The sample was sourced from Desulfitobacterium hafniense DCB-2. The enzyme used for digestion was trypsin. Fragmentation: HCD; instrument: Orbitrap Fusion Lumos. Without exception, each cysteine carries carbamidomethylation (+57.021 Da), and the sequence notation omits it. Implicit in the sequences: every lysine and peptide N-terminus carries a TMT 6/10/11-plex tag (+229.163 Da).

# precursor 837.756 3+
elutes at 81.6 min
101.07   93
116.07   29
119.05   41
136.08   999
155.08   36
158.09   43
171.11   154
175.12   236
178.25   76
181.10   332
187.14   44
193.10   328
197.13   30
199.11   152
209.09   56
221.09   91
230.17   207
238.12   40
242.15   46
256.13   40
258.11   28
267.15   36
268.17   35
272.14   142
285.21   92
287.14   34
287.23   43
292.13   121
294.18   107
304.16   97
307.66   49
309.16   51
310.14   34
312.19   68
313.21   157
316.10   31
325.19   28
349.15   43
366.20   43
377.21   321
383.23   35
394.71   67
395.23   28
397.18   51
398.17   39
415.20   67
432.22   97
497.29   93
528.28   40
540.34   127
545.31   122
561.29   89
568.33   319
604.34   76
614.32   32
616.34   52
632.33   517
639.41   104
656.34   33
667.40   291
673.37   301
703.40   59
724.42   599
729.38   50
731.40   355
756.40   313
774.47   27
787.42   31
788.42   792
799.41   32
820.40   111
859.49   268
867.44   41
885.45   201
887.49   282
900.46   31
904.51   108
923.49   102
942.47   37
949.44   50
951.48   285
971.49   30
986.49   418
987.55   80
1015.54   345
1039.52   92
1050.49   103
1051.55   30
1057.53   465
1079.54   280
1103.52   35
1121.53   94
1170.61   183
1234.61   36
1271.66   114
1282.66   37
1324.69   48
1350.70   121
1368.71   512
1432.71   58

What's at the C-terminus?
Arginine, written R.

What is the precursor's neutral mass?
2510.246 Da. Working: subtract the proton mass 1.00728 from the m/z, then multiply by 3.

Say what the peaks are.
y1 175.12; y2 304.16; y3 432.22; y4 545.31; y5 616.34; y6 673.37; y7 820.40; y8 949.44; y9 1050.49; y10 1121.53; y11 1234.61; y13 1432.71; b1 377.21; b3 561.29; b4 632.33; b5 731.40; b6 788.42; b7 951.48; b8 1079.54; y1-17 158.09; y2-17 287.14; y3-17 415.20; y4-17 528.28; y6-17 656.34; y7-64 756.40; y8-64 885.45; y9-64 986.49; y10-64 1057.53; y10-18 1103.52; y11-64 1170.61; y12-64 1271.66; y13-64 1368.71; b3-64 497.29; b4-64 568.33; b4-18 614.32; b5-64 667.40; b6-64 724.42; b7-64 887.49; b8-64 1015.54; a4 604.34; a5 703.40; a7 923.49; a8 1051.55; int(PSA-18) 238.12; int(GAL) 242.15; int(PSA) 256.13; int(PTL-18) 294.18; int(PTL) 312.19; int(GYQ) 349.15; int(PTLA) 383.23; Q immonium 101.07; Y immonium 136.08; intact tag 230.17

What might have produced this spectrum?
{"M(ox)PSAVGYQPTLATEM(ox)GALQER": "99%"}

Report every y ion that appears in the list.
y1, y2, y3, y4, y5, y6, y7, y8, y9, y10, y11 and y13.

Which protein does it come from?
ATP synthase subunit beta (atpD, B8FZ34), residues 265 to 285.

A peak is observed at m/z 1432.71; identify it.
The ion at m/z 1432.71 is y13, corresponding to the last 13 residues (PTLATEMGALQER), charge 1+.